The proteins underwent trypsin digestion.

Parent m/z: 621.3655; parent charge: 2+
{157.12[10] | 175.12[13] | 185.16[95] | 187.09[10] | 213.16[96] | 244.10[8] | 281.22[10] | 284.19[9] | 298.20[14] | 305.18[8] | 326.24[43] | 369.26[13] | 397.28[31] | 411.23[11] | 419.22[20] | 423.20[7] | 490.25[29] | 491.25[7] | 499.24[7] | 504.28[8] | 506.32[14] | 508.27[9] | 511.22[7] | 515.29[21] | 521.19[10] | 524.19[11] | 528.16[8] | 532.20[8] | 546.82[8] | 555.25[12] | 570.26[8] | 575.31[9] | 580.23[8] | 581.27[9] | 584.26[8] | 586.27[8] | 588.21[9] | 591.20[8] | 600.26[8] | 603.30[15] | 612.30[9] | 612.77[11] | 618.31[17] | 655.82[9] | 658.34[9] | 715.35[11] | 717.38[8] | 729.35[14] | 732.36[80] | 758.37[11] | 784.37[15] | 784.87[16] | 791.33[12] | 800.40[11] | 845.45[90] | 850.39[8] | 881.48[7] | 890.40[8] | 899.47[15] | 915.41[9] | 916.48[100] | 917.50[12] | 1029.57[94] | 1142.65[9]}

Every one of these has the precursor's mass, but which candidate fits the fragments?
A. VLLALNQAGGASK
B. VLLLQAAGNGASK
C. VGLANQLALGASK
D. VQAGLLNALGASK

Final answer: A, VLLALNQAGGASK. Matched fragment ions of the b and y series: 13 for A, 7 for B, 2 for C and 2 for D.

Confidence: almost certain
Annotation:
213.16 → b2
305.18 → y3
326.24 → b3
397.28 → b4
419.22 → y5
490.25 → y6
515.29 → y11^2
618.31 → y7
715.35 → y8-NH3
732.36 → y8
845.45 → y9
899.47 → y10-NH3
916.48 → y10
1029.57 → y11
1142.65 → y12